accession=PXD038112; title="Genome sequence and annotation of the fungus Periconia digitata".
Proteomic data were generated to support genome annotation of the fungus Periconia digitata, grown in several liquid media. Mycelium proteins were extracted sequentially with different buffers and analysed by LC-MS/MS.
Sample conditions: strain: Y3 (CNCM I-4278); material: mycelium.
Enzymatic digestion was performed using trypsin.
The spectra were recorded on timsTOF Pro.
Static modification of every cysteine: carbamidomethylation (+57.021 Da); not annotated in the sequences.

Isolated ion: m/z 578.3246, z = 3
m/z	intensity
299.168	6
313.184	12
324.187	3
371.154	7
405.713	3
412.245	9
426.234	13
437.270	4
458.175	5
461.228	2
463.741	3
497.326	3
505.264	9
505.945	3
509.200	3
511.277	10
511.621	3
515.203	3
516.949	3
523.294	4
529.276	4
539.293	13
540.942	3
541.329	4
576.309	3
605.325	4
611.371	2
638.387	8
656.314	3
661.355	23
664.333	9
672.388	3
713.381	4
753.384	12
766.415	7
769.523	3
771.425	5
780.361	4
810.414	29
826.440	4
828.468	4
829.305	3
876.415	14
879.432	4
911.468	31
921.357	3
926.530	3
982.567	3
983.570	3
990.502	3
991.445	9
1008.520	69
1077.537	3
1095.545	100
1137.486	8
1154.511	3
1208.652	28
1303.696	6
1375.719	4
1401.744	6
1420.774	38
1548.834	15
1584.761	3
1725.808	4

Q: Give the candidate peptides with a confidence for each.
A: LAQVLISPTGDVINHR [near certain]

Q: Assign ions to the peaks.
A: y4 539.293, y6 753.384, y7 810.414, y7++ 405.713, y8 911.468, y9 1008.520, y10 1095.545, y11 1208.652, y12++ 661.355, y13 1420.774, y14 1548.834, y14+++ 516.949, b3 313.184, b4 412.245, y9-H2O 990.502, y10-H2O 1077.537, y12-H2O 1303.696, y14-NH3++ 766.415, b15-NH3++ 771.425, int AQV 299.168, int PTGD 371.154